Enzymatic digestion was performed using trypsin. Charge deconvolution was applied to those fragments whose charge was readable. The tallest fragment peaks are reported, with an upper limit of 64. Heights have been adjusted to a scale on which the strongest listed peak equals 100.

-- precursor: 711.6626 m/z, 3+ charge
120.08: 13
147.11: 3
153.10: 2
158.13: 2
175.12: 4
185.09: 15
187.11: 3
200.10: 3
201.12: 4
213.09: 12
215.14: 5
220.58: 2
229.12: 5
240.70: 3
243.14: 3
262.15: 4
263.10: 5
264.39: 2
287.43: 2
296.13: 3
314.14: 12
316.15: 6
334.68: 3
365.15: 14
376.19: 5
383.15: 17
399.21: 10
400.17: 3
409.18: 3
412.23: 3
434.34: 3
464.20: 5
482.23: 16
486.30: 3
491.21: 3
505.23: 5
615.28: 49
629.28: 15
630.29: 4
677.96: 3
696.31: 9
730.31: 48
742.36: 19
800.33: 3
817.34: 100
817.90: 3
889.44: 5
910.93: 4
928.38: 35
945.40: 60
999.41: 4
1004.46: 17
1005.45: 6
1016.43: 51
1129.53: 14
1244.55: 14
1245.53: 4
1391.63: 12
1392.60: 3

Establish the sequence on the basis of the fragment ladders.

The uncharged mass of the precursor at m/z 711.6626 (3+) is 2131.966 Da.

y ladder, read from the C-terminal end, beginning with water plus a proton (19.018):
y1 175.12: +156.10 = R
y2 262.15: +87.03 = S
y3 399.21: +137.06 = H
y5 615.28: +216.07 = a gap that may be D + T, or E + S (this step gives no order)
y6 730.31: +115.03 = possibly D
y7 817.34: +87.03 = S
y8 945.40: +128.06 = Q
y9 1016.43: +71.03 = A
y10 1129.53: +113.10 = L/I
y11 1244.55: +115.02 = D
y12 1391.63: +147.08 = F
How far from the last y ion to MH+? 741.34 = residues left unassigned

b ions: N-terminus first, starting mass one proton (1.007):
b2 213.09: +212.08 = a gap that may be D + P (this step gives no order)
b3 314.14: +101.05 = T
b? 629.28: +315.14 = a gap that may be E + W (this step gives no order)
b? 742.36: +113.08 = L/I
b? 889.44: +147.08 = F
b? 1004.46: +115.02 = D

What the steps support is <212.08>T<315.14>LFDLAQS<115.03><216.07>HSR; they leave the rest open. L is written for L/I.

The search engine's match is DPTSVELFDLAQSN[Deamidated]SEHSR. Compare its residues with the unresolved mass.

The gap of 212.08 is DP, calculated 212.080.
The gap of 315.14 is SVE, calculated 315.143.
The gap of 115.03 is N[Deamidated], calculated 115.027.
The gap of 216.07 is SE, calculated 216.075.
Calculated mass 2131.966 Da; observed 2131.966 Da.

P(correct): 98%
Peak labels: 120.08 (F immonium); 175.12 (y1+); 185.09 (a2+); 187.11 (SV internal); 200.10 (AQ internal); 201.12 (VE-CO internal); 213.09 (b2+); 215.14 (EL-CO internal); 229.12 (VE internal); 243.14 (EL internal); 262.15 (y2+); 263.10 (FD internal); 296.13 (b3-H2O+); 314.14 (b3+); 316.15 (SVE internal); 376.19 (LFD internal); 383.15 (b4-H2O+); 399.21 (y3+); 400.17 (y7-H2O++); 409.18 (y7++); 464.20 (y8-H2O++); 482.23 (b5-H2O+); 505.23 (ELFD internal); 615.28 (y5+); 629.28 (b6+); 696.31 (y12++); 730.31 (y6+); 742.36 (b7+); 800.33 (y7-NH3+); 817.34 (y7+); 889.44 (b8+); 928.38 (y8-NH3+); 945.40 (y8+); 999.41 (y9-NH3+); 1004.46 (b9+); 1016.43 (y9+); 1129.53 (y10+); 1244.55 (y11+); 1391.63 (y12+)